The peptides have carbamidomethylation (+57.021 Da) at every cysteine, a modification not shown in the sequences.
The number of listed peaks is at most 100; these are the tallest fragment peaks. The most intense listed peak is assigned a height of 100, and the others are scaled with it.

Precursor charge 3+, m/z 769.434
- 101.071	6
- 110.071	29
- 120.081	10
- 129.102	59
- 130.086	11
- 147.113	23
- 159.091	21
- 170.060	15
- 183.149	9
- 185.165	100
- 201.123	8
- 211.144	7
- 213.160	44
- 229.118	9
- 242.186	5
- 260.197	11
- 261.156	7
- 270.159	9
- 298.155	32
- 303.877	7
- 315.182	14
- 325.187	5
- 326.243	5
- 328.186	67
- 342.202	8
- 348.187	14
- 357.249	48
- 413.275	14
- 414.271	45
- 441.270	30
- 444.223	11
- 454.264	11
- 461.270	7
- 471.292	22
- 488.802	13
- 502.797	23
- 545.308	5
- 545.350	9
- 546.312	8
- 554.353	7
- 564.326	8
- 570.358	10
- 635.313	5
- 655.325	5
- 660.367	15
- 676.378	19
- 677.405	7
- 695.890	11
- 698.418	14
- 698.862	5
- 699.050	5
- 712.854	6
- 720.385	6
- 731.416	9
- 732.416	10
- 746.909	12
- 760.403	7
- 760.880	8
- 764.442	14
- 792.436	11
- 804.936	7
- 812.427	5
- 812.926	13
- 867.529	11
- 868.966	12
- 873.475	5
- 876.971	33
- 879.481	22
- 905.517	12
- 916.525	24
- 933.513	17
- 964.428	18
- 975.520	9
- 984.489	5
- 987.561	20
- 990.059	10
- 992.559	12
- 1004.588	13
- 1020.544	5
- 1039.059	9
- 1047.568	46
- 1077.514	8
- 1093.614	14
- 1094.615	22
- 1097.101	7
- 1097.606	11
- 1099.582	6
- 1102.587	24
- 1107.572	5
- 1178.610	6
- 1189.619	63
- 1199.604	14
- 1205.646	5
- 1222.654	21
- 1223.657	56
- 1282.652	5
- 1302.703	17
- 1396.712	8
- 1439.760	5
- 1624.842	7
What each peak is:
ion	m/z
y1	147.113
y2	260.197
y3	357.249
y4	471.292
y5	570.358
y6	698.418
y8	916.525
y9	987.561
y10	1102.587
y11	1189.619
y12	1302.703
y13	1439.760
y13(2+)	720.385
y15	1624.842
y15(2+)	812.926
y16(2+)	876.971
y17(2+)	933.513
y18(2+)	990.059
y19(2+)	1047.568
y20(2+)	1097.101
b2	213.160
b3	328.186
b4	441.270
b5	554.353
b8	867.529
b9	1004.588
b9(2+)	502.797
b12(2+)	660.367
b13(2+)	695.890
b15(2+)	804.936
b16(2+)	868.966
b18(2+)	975.520
y1-18	129.102
y1-17	130.086
y2-18	242.186
y4-17	454.264
y19-17(2+)	1039.059
a2	185.165
a4	413.275
int. PL-28	183.149
int. LS	201.123
int. PL	211.144
int. DL	229.118
int. NPL	325.187
int. DLI	342.202
imm Q	101.071
imm H	110.071
imm F	120.081
y20(2+)+i	1097.606
Candidates, best first: {"IVDLIKGQHLSDAFAQVNPLK": "almost certain, 99%"}
Modifications: none | Elemental formula: C105H172N28O30 | Calculated monoisotopic mass: 2305.2794 Da | Matched intensity: 62% | Bonds covered: 18 of 20 | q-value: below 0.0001 | Organism: Homo sapiens | Neutral mass: 2305.280 Da | Order taken from the database: G7-Q8, F14-A15
Likely co-fragmented peptide: WKETLFSVMPGLK (2+, m/z 768.42): b2 315.182, y4 414.271, b3 444.223, y5 545.308, y7 731.416

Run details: The sample is from Homo sapiens. Recorded for this sample: material: right atrium biopsy; clinical group: mitral valve regurgitation; fraction: 6. enzyme=trypsin. Acquired on Q Exactive with HCD.